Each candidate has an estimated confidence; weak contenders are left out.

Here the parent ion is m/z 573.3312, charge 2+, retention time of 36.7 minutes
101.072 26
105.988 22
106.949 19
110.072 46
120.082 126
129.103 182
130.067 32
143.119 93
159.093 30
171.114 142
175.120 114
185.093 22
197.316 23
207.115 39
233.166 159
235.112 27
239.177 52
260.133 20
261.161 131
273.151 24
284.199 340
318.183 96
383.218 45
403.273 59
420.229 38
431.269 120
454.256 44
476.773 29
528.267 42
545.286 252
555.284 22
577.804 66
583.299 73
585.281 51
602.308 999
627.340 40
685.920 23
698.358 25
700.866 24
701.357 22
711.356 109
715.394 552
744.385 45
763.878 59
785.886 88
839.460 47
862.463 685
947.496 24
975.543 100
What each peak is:
175.120 y1
545.286 y4
602.308 y5
715.394 y6
862.463 y7
975.543 y8
171.114 b2
284.199 b3
431.269 b4
585.281 y5-NH3
143.119 a2
403.273 a4
185.093 internal-PS
233.166 internal-IF-CO
261.161 internal-IF
318.183 internal-FIG
120.082 imm F
159.093 imm W
Best hit: GLIFIGPSWR (confident, 99%)
Modified residues: none; Molecular formula: C56H84N14O12; Calculated monoisotopic mass: 1144.6393 Da; From protein: biotin carboxylase (C3Y92_14710, A0A4P6HSN2); Observed mass: 1144.648 Da

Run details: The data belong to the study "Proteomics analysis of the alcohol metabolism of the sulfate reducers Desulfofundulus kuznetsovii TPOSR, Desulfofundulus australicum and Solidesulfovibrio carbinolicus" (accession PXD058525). Peptides were produced with trypsin as the protease. Note that the data were acquired on Orbitrap Exploris 480 with HCD fragmentation.